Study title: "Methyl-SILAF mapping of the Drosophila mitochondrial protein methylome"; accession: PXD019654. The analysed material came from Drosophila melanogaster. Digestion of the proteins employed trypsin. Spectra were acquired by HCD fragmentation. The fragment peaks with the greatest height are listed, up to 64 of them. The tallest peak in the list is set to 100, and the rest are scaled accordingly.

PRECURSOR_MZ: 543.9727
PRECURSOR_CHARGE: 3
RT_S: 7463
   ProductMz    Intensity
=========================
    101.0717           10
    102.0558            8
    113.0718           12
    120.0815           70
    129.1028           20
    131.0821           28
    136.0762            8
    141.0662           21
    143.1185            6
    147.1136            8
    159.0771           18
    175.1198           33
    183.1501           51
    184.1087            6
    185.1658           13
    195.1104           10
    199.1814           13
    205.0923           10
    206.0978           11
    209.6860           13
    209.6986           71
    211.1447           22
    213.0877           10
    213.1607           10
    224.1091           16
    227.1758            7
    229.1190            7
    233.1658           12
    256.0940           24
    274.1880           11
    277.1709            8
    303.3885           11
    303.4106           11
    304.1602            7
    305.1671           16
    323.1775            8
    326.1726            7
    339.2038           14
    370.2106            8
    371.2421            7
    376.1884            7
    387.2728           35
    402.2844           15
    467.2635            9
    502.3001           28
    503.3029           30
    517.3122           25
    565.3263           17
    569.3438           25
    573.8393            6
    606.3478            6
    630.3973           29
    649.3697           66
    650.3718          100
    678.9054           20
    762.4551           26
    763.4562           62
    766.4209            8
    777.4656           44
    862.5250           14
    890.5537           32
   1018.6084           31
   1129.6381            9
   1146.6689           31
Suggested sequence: ASDPIQQLFLDKVR (secure, 99%)
Chemical formula: C73H120N20O22
Monoisotopic mass: 1628.8886 Da
From protein: ATP synthase-coupling factor 6, mitochondrial (ATPsynCF6, Q24407)
Protein positions: 31-44
Taxon: Drosophila melanogaster
Order taken from the database: A1-S2, P4-I5
Peak identities: y1 +R 175.12 | y2 +V 274.19 | y3 +K 402.28 | y4 +D 517.31 | y5 +L 630.40 | y6 +F 777.47 | y7 +L 890.55 | y8 +Q 1018.61 | y9 +Q 1146.67 | y9(2+) 573.84 | y11(2+) +PI 678.91 | b2 +AS 159.08 | y9-17 1129.64 | y9-17(2+) 565.33 | b2-18 141.07 | b3-18 256.09 | a2 131.08 | int(DPI) 326.17 | int(PIQ) 339.20 | int(IQQ) 370.21 | int(FLD) 376.19 | int(PIQQ) 467.26 | Q immonium 101.07 | F immonium 120.08